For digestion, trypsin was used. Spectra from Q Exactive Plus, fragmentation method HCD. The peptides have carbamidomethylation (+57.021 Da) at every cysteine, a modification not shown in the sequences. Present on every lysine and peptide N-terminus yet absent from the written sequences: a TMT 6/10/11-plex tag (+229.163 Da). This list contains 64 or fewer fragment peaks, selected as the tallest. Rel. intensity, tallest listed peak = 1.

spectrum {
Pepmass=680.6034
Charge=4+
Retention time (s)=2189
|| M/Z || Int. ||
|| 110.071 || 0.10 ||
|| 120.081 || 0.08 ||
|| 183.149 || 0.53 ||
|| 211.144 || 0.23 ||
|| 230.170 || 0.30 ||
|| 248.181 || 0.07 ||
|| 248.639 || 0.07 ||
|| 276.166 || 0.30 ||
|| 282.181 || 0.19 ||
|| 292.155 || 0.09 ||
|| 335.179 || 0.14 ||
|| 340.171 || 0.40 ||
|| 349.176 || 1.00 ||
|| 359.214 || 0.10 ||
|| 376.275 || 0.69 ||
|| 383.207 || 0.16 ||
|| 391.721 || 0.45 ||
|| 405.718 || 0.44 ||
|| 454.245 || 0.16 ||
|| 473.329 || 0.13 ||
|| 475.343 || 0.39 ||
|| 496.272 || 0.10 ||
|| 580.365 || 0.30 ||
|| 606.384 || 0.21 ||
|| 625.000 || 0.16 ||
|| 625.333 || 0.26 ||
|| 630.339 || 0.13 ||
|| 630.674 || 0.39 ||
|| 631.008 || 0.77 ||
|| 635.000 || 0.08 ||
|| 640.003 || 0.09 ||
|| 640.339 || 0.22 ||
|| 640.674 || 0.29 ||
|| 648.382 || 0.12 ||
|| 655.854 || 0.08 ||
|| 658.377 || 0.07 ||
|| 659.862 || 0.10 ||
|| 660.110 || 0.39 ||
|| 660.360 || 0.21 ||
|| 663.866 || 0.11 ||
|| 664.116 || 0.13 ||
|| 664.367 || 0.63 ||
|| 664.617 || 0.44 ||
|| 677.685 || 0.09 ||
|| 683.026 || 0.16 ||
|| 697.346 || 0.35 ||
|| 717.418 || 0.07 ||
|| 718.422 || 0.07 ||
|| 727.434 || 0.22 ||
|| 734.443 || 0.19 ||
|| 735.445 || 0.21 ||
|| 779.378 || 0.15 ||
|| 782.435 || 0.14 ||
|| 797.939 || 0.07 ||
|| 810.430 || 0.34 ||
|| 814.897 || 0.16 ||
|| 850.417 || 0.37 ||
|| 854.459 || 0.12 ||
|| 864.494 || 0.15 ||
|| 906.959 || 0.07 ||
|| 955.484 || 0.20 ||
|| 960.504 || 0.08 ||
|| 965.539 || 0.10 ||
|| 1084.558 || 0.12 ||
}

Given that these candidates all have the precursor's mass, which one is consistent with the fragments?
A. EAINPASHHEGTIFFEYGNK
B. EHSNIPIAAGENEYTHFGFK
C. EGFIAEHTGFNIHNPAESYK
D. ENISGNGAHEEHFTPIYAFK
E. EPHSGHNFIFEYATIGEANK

Best fit: B
b and y ions that find a matching peak: 2 for A, 19 for B, 2 for C, 3 for D and 3 for E.

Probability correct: 0.99
Explained peaks: 110.07 = H immonium, 120.08 = F immonium, 230.17 = whole tag, 248.64 = b_2^2, 282.18 = internal PIA, 292.16 = b_3^2, 340.17 = b_4-H2O^2, 349.18 = b_4^2, 359.21 = b_1, 376.28 = y_1, 405.72 = b_5^2, 454.25 = b_6^2, 496.27 = b_2, 580.37 = y_3, 697.35 = b_4, 727.43 = y_4, 779.38 = y_11^2, 782.44 = a_5, 810.43 = b_5, 814.90 = y_12^2, 850.42 = y_13^2, 864.49 = y_5, 906.96 = y_14^2, 955.48 = y_15^2, 965.54 = y_6